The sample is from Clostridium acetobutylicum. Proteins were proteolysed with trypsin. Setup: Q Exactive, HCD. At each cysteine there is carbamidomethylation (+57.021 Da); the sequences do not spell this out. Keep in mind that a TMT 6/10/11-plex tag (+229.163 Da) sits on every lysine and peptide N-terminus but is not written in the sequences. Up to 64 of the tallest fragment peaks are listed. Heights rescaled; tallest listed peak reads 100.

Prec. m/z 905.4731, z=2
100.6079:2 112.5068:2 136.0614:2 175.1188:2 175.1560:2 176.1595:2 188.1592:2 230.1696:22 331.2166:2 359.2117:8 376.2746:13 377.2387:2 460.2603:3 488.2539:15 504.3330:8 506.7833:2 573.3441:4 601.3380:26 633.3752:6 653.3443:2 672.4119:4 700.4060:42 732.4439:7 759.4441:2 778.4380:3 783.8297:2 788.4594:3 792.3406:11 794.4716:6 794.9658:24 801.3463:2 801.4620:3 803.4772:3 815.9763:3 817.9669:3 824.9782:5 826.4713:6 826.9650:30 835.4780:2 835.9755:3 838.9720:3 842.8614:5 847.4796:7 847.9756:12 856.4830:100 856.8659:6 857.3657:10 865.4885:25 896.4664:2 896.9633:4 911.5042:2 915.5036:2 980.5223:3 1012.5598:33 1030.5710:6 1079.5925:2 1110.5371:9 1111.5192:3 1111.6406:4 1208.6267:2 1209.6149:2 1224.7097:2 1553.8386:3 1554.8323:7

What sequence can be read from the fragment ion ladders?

The precursor appears at m/z 905.4731 with charge 2+; its neutral mass is 1808.932 Da.

Reading the y ions from the C-terminus, with water plus a proton (19.018) as the start:
y1 376.2746: +357.2568 = K(+229.16)
y2 504.3330: +128.0584 = Q
y3 633.3752: +129.0422 = E
y4 732.4439: +99.0687 = V
y? 1110.5371: +378.0932 = residues not identified by this step
y? 1209.6149: +99.0778 = V
Taking the last y ion from MH+ leaves 600.32 = residues not identified by this step

b series, N-terminal residue first, counted from a proton (1.007):
b1 359.2117: +358.2044 = E with the terminal +229.16
b2 488.2539: +129.0422 = E
b3 601.3380: +113.0841 = L/I
b4 700.4060: +99.0680 = V
b6 911.5042: +211.0982 = maybe N + P; order not shown

Given the precursor mass, the b ion at 911.5042 and the y ion at 732.4439 break bonds that are 167.00 apart: S(+79.97)

Putting the steps together: EELV(211.0982 Da)S(ph)VEQK. This is not a full sequence. L stands for leucine or isoleucine, which have the same mass.

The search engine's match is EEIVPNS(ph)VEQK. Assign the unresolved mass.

PN accounts for the 211.0982 gap (calc. 211.096).
The peptide's calculated mass is 1808.933 Da.

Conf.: 0.99
What each peak is: 230.1696 = intact tag | 331.2166 = a1 | 359.2117 = b1 | 376.2746 = y1 | 460.2603 = a2 | 488.2539 = b2 | 504.3330 = y2 | 506.7833 = y7-H3PO4 2+ | 573.3441 = a3 | 601.3380 = b3 | 633.3752 = y3 | 672.4119 = a4 | 700.4060 = b4 | 732.4439 = y4 | 801.4620 = y5-H3PO4 | 856.4830 = precursor-H3PO4 2+ | 896.4664 = precursor-H2O 2+ | 896.9633 = precursor-NH3 2+ | 911.5042 = b6 | 915.5036 = y6-H3PO4 | 980.5223 = b7-H3PO4 | 1012.5598 = y7-H3PO4 | 1079.5925 = b8-H3PO4 | 1110.5371 = y7 | 1208.6267 = b9-H3PO4 | 1209.6149 = y8 | 1224.7097 = y9-H3PO4